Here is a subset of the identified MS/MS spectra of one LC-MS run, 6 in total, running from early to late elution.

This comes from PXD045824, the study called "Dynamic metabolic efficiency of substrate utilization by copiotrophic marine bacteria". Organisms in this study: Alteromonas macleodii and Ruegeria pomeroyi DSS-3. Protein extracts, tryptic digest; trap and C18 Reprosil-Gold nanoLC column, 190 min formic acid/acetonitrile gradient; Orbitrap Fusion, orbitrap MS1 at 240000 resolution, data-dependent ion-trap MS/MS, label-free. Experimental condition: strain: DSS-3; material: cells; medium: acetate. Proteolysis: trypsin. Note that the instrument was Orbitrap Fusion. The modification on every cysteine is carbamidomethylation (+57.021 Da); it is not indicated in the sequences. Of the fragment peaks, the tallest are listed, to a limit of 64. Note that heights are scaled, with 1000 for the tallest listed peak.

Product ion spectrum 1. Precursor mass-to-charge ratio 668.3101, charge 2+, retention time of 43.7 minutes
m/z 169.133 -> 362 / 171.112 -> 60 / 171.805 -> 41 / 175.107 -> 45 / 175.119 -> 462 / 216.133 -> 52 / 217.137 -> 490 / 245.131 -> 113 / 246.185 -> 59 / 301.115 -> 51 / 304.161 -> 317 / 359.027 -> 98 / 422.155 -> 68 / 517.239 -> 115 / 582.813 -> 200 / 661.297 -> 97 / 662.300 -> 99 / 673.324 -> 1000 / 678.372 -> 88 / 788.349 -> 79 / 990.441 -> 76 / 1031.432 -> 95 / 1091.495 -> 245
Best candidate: IMTTTDPQTGDR (0.90)
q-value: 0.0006
From protein: Cytochrome P450 family protein (SPO1898, Q5LS71)
Location: 237-248
Taxon: Ruegeria pomeroyi
Peak identities:
y1 175.119
a2 217.137
b2 245.131
y6 673.324
y7 788.349
y9 990.441
y10 1091.495

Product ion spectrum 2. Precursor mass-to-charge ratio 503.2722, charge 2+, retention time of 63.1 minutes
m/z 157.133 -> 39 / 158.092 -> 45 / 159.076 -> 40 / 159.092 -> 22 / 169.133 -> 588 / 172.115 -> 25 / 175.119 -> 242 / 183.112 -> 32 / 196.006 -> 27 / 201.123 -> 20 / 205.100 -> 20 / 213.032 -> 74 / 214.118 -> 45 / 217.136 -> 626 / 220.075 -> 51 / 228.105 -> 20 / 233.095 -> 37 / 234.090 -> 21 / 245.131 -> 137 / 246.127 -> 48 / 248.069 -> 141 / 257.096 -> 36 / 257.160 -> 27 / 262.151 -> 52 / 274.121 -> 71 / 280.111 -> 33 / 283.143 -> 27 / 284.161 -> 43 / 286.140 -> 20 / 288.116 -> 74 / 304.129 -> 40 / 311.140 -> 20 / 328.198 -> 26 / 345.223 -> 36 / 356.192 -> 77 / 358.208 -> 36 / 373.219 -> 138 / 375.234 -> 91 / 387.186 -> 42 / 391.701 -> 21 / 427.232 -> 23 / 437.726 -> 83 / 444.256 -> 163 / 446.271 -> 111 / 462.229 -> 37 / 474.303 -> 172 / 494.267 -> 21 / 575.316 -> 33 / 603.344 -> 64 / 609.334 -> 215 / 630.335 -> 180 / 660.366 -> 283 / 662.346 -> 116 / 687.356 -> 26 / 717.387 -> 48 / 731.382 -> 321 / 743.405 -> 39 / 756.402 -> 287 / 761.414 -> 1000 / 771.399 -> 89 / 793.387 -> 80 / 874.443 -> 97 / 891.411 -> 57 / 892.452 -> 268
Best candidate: IMTGEVLSR (0.99)
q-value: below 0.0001
From protein: ABC transporter, ATP binding/permease protein (SPO3005, Q5LP45)
Location: 172-180
Taxon: Ruegeria pomeroyi
Peak identities:
y1-17 158.092
int(TG) 159.076
y1 175.119
int(LS-18) 183.112
int(LS) 201.123
int(MT-28) 205.100
a2 217.136
int(MT) 233.095
b2 245.131
y2 262.151
int(GEV) 286.140
int(TGE) 288.116
y3-17 358.208
y3 375.234
int(TGEV) 387.186
y8-18^2+ 437.726
y4 474.303
precursor-18^2+ 494.267
y5 603.344
y6 660.366
y7-18 743.405
y7 761.414
y8-18 874.443
y8 892.452
Probable co-eluting peptide: LCTWAPTR (2+), giving b2 274.121, y3 373.219, y4 444.256, y5 630.335, y6 731.382, y7 891.411

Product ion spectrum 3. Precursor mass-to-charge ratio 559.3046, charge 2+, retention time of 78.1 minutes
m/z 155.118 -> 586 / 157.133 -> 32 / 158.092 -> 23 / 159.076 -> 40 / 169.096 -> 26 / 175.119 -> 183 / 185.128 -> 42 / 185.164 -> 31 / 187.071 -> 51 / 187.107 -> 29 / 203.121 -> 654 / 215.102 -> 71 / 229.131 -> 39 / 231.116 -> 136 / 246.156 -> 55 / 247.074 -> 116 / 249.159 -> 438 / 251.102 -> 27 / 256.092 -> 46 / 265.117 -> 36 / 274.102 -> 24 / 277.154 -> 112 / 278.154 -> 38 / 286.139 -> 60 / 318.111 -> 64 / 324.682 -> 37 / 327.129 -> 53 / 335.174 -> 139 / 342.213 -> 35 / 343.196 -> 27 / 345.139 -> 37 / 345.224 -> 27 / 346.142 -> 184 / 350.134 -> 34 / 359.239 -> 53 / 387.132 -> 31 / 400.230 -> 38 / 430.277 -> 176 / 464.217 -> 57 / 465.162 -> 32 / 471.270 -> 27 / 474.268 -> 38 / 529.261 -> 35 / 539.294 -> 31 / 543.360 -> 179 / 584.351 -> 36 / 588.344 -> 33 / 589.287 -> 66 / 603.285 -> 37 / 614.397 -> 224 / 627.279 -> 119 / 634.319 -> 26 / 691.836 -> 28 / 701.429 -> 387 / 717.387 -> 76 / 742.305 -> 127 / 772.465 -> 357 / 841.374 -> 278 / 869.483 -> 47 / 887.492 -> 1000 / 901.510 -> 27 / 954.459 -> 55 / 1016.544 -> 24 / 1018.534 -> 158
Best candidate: VMDASAIALAR (0.99)
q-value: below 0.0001
From protein: Uridylate kinase (pyrH, Q5LSV4)
Location: 209-219
Taxon: Ruegeria pomeroyi
Peak identities:
int(AI-28) 157.133
y1-17 158.092
int(AS) 159.076
y1 175.119
int(AI) 185.128
int(DA) 187.071
a2 203.121
y2-17 229.131
b2 231.116
y2 246.156
int(MD) 247.074
int(DAS-18) 256.092
int(DAS) 274.102
int(MDA) 318.111
y3-17 342.213
int(ASAI) 343.196
int(DASA) 345.139
b3 346.142
y3 359.239
y4 430.277
y5 543.360
y6 614.397
y7 701.429
y8 772.465
y9-18 869.483
y9 887.492
y10 1018.534

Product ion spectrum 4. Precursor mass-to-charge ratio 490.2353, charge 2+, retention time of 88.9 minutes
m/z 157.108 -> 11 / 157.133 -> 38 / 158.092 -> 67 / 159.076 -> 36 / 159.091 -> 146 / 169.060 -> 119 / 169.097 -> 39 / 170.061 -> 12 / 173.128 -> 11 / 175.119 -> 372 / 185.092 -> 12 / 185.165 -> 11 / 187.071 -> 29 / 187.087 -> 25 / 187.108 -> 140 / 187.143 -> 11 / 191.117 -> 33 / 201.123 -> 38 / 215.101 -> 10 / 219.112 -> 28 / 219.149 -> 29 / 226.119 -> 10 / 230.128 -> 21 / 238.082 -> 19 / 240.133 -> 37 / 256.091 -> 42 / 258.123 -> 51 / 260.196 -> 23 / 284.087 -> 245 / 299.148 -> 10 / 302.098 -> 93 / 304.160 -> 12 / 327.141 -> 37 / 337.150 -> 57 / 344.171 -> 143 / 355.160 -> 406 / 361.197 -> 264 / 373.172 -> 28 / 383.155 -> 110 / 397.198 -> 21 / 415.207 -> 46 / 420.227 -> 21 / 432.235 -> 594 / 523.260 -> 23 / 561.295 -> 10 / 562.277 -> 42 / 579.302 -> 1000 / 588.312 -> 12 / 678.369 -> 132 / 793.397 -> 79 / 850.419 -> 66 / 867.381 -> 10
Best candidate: EGDVFAWR (0.99)
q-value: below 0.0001
From protein: peptidoglycan glycosyltransferase (SPO3725, Q5LM39)
Location: 185-192
Taxon: Ruegeria pomeroyi
Peak identities:
y1-18 157.108
y1-17 158.092
a2 159.076
Imm-W 159.091
b2-18 169.060
y1 175.119
b2 187.071
int(DV-28) 187.108
int(FA-28) 191.117
int(DV) 215.101
int(FA) 219.112
int(AW-28) 230.128
int(AW) 258.123
b3-18 284.087
b3 302.098
y2-17 344.171
y2 361.197
b4-18 383.155
y6^2+ 397.198
y3-17 415.207
y3 432.235
y4-18 561.295
y4-17 562.277
y4 579.302
y5 678.369
y6 793.397
y7 850.419

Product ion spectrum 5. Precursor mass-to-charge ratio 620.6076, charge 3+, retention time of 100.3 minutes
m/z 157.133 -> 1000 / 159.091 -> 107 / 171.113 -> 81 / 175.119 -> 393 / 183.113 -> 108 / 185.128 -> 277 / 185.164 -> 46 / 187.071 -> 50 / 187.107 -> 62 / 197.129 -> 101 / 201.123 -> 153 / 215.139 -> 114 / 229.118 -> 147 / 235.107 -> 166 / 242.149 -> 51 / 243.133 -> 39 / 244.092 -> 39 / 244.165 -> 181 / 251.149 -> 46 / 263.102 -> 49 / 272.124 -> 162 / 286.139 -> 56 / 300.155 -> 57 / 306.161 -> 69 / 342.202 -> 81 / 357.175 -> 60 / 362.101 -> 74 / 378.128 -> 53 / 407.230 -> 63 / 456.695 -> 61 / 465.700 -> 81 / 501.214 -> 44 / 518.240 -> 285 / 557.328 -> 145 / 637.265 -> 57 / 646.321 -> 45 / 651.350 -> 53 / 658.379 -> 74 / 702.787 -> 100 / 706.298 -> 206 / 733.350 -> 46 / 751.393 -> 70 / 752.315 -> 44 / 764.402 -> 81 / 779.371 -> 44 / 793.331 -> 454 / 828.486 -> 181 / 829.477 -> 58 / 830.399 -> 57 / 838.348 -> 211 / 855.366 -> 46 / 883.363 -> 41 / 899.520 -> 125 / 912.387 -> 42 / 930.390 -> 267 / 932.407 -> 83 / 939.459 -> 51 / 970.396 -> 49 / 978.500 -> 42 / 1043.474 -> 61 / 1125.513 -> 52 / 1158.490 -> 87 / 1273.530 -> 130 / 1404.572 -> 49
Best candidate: AIGDVMDDLHSGMPMDR (0.99)
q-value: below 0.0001
From protein: Transcription-repair-coupling factor (mfd, Q5LRQ1)
Location: 596-612
Taxon: Ruegeria pomeroyi
Peak identities:
a2 157.133
int(IG) 171.113
y1 175.119
b2 185.128
int(DL-28) 201.123
int(DL) 229.118
b3 242.149
int(LH) 251.149
int(GDV) 272.124
int(IGD) 286.139
b4 357.175
int(MDD) 362.101
y8-18^2+ 456.695
y8^2+ 465.700
y4-17 501.214
y4 518.240
y11^2+ 637.265
y12^2+ 702.787
y6 706.298
y13^2+ 752.315
y7 793.331
y15^2+ 838.348
y8-18 912.387
y8 930.390
y9 1043.474
y10 1158.490
y11 1273.530
y12 1404.572

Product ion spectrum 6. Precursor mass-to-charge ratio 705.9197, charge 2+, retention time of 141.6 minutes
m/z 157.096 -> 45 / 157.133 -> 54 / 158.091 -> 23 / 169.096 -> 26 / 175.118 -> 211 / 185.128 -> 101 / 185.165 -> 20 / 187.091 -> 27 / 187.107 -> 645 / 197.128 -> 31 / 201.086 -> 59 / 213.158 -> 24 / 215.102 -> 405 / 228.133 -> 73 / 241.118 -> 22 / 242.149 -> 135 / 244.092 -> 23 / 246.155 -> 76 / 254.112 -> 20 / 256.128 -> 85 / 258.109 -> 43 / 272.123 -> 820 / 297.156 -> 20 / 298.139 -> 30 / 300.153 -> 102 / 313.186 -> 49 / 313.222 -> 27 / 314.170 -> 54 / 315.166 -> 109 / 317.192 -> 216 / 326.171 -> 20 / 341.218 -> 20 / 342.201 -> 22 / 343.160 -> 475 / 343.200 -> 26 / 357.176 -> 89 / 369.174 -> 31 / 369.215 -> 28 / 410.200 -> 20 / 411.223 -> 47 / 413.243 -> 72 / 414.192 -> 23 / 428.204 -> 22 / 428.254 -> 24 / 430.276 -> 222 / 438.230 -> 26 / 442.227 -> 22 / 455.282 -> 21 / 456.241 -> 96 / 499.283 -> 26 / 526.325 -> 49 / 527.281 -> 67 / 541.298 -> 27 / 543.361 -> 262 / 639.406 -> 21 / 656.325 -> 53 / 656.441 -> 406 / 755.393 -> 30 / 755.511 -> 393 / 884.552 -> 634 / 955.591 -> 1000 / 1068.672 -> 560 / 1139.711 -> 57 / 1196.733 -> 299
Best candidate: DVGALAEVLILAAR (0.99)
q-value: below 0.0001
From protein: Ubiquinone biosynthesis hydroxylase, UbiH/UbiF/VisC/COQ6 family (SPO3419, Q5LMZ3)
Location: 323-336
Taxon: Ruegeria pomeroyi
Peak identities:
int(VG) 157.096
int(AL-28) 157.133
y1-17 158.091
y1 175.118
int(AL) 185.128
int(VL-28) 185.165
a2 187.107
int(AE) 201.086
int(VL) 213.158
b2 215.102
int(VGA) 228.133
int(GAL) 242.149
y2 246.155
b3-18 254.112
b3 272.123
int(AEV) 300.153
int(GALA) 313.186
int(LAE) 314.170
a4 315.166
y3 317.192
int(VGAL) 341.218
int(EVL) 342.201
b4 343.160
y4 430.276
b5-18 438.230
int(EVLI) 455.282
b5 456.241
a6 499.283
b6 527.281
y5 543.361
b7 656.325
y6 656.441
b8 755.393
y7 755.511
y8 884.552
y9 955.591
y10 1068.672
y11 1139.711
y12 1196.733